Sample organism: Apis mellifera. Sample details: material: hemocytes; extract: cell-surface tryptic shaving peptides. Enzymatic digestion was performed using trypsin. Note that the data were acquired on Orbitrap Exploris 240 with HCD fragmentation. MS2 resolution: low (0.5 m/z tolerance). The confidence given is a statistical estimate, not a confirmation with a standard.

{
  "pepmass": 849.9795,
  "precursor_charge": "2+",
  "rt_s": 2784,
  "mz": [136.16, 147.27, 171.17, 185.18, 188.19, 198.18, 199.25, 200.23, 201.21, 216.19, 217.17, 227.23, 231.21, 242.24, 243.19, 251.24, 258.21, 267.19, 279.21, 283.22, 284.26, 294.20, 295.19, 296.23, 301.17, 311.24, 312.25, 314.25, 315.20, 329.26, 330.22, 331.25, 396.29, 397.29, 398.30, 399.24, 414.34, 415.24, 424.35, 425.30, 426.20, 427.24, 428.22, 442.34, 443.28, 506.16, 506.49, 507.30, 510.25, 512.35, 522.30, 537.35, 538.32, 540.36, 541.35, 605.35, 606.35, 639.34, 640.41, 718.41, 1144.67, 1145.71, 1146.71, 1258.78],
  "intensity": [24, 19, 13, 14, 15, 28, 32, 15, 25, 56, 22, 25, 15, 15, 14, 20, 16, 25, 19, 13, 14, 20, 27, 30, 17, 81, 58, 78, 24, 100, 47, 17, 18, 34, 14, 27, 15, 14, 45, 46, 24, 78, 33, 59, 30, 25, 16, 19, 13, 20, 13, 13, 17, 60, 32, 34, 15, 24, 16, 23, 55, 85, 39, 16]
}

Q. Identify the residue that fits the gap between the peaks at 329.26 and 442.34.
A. The observed gap, 113.08, agrees with the residue mass of leucine or isoleucine (L/I), 113.08.

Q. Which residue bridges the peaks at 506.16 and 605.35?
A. Taking the difference yields 99.19, in agreement with valine (V), residue mass 99.07.

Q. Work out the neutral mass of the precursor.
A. 1697.944 Da, the result of (m/z minus 1.00728) times 2.

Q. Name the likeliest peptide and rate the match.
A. QSLLIPSEIIVTEEK - very high

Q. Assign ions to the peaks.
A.
147.27  y1
506.16  y4
605.35  y5
718.41  y6
1144.67  y10
216.19  b2
329.26  b3
442.34  b4
258.21  y2-18
198.18  b2-18
311.24  b3-18
424.35  b4-18
425.30  b4-17
537.35  b5-18
538.32  b5-17
188.19  a2
301.17  a3
414.34  a4
606.35  y5 isotope

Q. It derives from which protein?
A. Myb-like protein X (LOC551646, A0A7M7MW77), residues 173 to 187.

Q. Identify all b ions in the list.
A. b2, b3 and b4.